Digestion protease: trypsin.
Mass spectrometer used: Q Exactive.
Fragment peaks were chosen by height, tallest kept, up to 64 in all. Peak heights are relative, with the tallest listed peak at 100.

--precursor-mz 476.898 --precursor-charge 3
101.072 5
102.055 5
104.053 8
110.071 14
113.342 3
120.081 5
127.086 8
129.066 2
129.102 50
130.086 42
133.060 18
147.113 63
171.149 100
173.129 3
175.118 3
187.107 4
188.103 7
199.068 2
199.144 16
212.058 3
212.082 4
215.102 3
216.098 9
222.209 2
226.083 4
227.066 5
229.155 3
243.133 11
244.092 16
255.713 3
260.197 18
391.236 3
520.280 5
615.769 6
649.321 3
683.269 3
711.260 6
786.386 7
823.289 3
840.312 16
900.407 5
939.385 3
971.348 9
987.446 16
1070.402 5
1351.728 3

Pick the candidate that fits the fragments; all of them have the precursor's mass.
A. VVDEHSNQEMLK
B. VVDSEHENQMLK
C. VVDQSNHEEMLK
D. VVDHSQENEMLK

C fits best.

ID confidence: 99%
Fragment annotation: 101.07 -> immonium Q; 102.06 -> immonium E; 104.05 -> immonium M; 110.07 -> immonium H; 129.10 -> y(1)-H2O; 130.09 -> y(1)-NH3; 147.11 -> y(1); 171.15 -> a(2); 187.11 -> int(VD-CO); 188.10 -> int(QS-CO); 199.14 -> b(2); 215.10 -> int(VD); 216.10 -> int(QS); 244.09 -> int(DQ); 260.20 -> y(2); 391.24 -> y(3); 520.28 -> y(4); 615.77 -> y(10) 2+; 649.32 -> y(5); 786.39 -> y(6); 900.41 -> y(7); 987.45 -> y(8)